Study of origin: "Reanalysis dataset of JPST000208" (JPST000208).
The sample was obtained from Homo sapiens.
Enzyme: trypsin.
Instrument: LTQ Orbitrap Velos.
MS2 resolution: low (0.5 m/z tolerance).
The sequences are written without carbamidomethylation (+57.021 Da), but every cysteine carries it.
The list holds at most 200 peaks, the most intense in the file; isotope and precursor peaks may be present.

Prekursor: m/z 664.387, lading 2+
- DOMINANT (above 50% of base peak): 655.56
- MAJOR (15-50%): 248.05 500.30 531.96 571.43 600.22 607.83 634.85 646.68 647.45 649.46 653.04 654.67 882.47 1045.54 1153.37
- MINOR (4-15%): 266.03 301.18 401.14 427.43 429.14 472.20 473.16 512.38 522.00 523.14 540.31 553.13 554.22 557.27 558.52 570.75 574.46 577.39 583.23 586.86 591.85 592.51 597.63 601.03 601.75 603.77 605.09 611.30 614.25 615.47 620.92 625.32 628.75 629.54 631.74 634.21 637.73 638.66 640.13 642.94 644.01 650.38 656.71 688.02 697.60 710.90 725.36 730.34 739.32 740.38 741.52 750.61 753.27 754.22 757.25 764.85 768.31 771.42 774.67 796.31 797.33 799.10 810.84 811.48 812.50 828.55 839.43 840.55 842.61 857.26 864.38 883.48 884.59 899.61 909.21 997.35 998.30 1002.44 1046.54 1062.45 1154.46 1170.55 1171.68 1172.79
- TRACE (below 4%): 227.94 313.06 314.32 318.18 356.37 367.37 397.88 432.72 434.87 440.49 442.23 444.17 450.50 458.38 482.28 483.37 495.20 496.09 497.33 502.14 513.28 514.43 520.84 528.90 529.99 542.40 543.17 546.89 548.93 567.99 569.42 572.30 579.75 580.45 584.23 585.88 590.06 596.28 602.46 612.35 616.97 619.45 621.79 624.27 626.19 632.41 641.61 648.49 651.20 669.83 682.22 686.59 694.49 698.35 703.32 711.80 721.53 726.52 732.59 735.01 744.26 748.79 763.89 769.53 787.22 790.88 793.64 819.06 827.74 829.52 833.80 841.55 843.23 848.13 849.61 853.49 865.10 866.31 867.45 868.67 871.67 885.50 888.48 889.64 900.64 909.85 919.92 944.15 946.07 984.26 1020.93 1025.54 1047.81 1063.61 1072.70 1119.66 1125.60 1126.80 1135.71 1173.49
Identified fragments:
828.55 y7
899.61 y8 +A
531.96 y9++ +Y
266.03 b3 +AGH
429.14 b4 +Y
500.30 b5 +A
571.43 b6 +A
771.42 b8 +SI
997.35 b10 +II
540.31 y4-NH3
740.38 y6-NH3
811.48 y7-NH3
882.47 y8-NH3
1045.54 y9-NH3
248.05 b3-H2O
640.13 b7-H2O
753.27 b8-H2O
401.14 a4
655.56 parent-H2O++
572.30 b6 isotope
741.52 y6-NH3 isotope
754.22 b8-H2O isotope
812.50 y7-NH3 isotope
829.52 y7 isotope
883.48 y8-NH3 isotope
900.64 y8 isotope
998.30 b10 isotope
1046.54 y9-NH3 isotope
Possible sequences: {"AGHYAASIIIRR": "99%"}
PTMs: none | Elemental formula: C59H98N20O15 | Monoisotopic mass: 1326.7521 Da | Bond coverage: 6 of 11 | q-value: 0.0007 | Stretches of unproven order: A1-H3, S7-I8